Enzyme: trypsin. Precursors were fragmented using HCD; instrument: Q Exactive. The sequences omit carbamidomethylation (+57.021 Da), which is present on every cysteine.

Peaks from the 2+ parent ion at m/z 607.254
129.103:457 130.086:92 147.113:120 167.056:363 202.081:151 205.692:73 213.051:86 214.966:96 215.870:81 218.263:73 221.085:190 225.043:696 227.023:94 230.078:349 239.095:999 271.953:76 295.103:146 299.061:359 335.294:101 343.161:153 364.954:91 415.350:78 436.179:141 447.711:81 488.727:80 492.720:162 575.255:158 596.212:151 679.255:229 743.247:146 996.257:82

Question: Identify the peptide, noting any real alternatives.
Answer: NDLKM[+15.9949]CCEK - high

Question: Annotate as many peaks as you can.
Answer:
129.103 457 y1-H2O
130.086 92 y1-NH3
147.113 120 y1
167.056 363 unassigned
202.081 151 a2
205.692 73 unassigned
213.051 86 b2-NH3
214.966 96 unassigned
215.870 81 unassigned
218.263 73 unassigned
221.085 190 unassigned
225.043 696 unassigned
227.023 94 unassigned
230.078 349 b2
239.095 999 unassigned
271.953 76 unassigned
295.103 146 unassigned
299.061 359 unassigned
335.294 101 unassigned
343.161 153 b3
364.954 91 unassigned
415.350 78 unassigned
436.179 141 unassigned
447.711 81 unassigned
488.727 80 unassigned
492.720 162 y7^2
575.255 158 precursor-CH4SO^2
596.212 151 y4
679.255 229 y5-CH4SO
743.247 146 y5
996.257 82 unassigned

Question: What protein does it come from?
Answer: Albumin 1 (alb1, P21848), residues 102 to 110; it is shared, with other genes numbering 1.

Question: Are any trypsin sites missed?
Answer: The count is 1, after K4.